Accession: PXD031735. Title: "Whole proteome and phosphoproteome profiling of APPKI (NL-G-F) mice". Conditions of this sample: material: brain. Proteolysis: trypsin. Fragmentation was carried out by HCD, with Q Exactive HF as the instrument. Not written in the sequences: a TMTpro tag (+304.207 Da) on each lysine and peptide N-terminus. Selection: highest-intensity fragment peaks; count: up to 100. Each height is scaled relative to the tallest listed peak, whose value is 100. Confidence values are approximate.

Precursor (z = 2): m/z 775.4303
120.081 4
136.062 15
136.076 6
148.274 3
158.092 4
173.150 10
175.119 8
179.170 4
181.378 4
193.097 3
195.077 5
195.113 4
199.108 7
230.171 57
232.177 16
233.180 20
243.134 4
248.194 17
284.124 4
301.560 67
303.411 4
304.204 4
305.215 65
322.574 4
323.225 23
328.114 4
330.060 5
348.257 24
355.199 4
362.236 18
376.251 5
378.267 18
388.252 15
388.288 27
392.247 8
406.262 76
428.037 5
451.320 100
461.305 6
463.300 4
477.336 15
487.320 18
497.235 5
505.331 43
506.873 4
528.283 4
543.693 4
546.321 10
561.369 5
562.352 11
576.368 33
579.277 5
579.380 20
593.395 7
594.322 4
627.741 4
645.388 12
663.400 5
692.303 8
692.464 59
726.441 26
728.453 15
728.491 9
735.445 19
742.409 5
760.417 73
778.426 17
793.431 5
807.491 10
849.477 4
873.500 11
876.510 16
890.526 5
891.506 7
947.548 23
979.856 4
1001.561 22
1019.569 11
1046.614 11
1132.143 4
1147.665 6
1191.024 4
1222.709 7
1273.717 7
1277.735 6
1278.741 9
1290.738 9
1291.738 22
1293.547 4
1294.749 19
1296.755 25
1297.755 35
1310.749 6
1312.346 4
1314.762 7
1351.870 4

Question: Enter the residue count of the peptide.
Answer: It contains 8 residues.

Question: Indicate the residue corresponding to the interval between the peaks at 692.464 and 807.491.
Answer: Peak-to-peak difference 115.027; matches aspartate (D), residue mass 115.027.

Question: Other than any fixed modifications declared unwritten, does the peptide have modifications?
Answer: Yes, the peptide has phosphorylation on S4.

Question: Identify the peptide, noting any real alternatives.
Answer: {"TVAS(ph)DLQK": "99%"}

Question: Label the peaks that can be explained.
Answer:
cleaved tag 305.215
a1 378.267
b1 406.262
y1 451.320
a2 477.336
b2-H2O 487.320
b2 505.331
y2-H2O 561.369
y2-NH3 562.352
b3 576.368
y2 579.380
b4-H3PO4 645.388
y3 692.464
precursor-H3PO4++ 726.441
b5-H3PO4 760.417
y4 807.491
b6-H3PO4 873.500
y5-H3PO4 876.510
y6-H3PO4 947.548
b7-H3PO4 1001.561
y7-H3PO4 1046.614